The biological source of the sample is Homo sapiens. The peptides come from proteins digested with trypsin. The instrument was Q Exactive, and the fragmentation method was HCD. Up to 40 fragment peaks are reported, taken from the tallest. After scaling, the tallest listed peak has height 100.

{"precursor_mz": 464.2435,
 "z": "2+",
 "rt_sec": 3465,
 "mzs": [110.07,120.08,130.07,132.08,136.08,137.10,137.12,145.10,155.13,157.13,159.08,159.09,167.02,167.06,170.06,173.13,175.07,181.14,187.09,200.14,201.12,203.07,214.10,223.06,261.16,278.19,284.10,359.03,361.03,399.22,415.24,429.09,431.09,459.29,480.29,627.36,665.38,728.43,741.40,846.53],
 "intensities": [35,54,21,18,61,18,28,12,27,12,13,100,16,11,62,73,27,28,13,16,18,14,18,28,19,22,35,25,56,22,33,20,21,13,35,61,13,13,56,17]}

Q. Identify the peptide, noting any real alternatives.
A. WNFTTPR(+6.02) [very high]

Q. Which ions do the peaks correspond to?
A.
F immonium: 120.08
W immonium: 159.09
y1: 181.14
y2-17: 261.16
y2: 278.19
b2-17: 284.10
y4: 480.29
y5: 627.36
y6: 741.40